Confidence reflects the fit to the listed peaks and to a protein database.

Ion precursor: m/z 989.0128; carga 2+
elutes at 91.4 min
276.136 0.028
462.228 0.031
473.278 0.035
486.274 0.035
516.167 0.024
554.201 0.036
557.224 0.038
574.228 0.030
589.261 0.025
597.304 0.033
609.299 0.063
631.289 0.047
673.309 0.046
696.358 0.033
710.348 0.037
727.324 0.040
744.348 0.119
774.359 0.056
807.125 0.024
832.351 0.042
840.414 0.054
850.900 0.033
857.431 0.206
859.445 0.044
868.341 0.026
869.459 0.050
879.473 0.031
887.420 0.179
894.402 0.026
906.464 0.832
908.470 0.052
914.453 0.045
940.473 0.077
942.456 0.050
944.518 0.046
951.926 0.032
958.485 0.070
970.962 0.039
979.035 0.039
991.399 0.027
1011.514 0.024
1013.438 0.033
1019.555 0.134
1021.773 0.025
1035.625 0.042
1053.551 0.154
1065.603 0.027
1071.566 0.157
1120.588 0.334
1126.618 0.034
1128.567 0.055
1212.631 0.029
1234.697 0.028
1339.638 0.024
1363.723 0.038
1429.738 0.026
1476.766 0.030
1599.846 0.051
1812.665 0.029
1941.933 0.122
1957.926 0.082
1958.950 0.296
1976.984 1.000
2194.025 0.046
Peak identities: y4 = 462.228, y5 +F = 609.299, y6 +T = 710.348, y8 +PV = 906.464, y9 +I = 1019.555, y10 +T = 1120.588, y13 +NEI = 1476.766, b7 = 744.348, b8 +I = 857.431, b9 +T = 958.485, b10 +I = 1071.566, b6-H2O = 597.304, b7-NH3 = 727.324, b8-NH3 = 840.414, b9-H2O = 940.473, b10-H2O = 1053.551
Ranking:
#1 LATQSNEITIPVTFESRA (strong)
PTMs: none; Theoretical neutral mass: 1976.0215 Da; Mass error: -5.3 ppm; Matched intensity: 42%; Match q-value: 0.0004; Source protein: Heat shock protein beta-1 (HSPB1, P04792); Residues: 172-189; Observed mass: 1976.011 Da

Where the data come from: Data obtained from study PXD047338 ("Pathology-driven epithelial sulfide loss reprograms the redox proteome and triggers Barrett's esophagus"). The sample derives from Homo sapiens. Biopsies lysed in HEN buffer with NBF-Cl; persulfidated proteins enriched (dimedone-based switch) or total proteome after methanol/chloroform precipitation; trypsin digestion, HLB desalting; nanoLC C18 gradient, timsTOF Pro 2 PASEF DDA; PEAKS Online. Sample details: material: esophageal biopsy. Cleavage enzyme: trypsin. Acquired on timsTOF Pro 2.